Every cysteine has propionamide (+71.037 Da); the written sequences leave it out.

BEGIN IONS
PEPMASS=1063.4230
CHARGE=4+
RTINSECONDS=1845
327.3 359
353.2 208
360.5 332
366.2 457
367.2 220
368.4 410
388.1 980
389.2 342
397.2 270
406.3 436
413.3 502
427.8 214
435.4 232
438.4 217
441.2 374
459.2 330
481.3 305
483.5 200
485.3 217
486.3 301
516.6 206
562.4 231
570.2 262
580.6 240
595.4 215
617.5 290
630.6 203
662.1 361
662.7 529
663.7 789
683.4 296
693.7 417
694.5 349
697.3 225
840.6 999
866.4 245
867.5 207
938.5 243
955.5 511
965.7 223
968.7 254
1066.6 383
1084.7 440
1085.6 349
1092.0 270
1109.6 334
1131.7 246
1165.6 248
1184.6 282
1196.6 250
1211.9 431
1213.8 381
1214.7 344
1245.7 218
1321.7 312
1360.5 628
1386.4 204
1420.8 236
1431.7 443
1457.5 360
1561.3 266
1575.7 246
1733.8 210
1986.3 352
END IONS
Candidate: DLHDDDEDEEM(+15.99)AETADGESM(+15.99)NVEESSQGSTTSDHLQHK
Posterior probability: 90%
Chemical formula: C165H252N48O80S2 | Theoretical neutral mass: 4249.6568 Da | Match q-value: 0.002 | Measured neutral mass: 4249.663 Da | Order not shown by the fragments: D1-H3, D5-D8, E13-E18, S19-S26, Q27-S29, T31-D33, H34-K38
Peaks accounted for:
| m/z | ion |
|---|---|
| 366.2 | b3 |
| 481.3 | b4 |
| 483.5 | y8++ |
| 662.7 | y5 |
| 683.4 | a6 |
| 840.6 | b7 or y23+++ |
| 955.5 | b8 |
| 965.7 | y8 |
| 1066.6 | y9 |
| 1084.7 | b9 |
| 1085.6 | b9 isotope |
| 1109.6 | y20++ |
| 1213.8 | b10 |
| 1214.7 | b10 isotope |
| 1360.5 | b11 |
| 1431.7 | b12 |
| 1457.5 | b26++ |

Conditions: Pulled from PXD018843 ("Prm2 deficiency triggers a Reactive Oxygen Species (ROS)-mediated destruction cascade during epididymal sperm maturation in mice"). Species of origin: Mus musculus. Digestion of the proteins employed trypsin. Mass spectrometer LTQ Orbitrap Elite, fragmentation CID. MS2 resolution: low (0.5 m/z tolerance).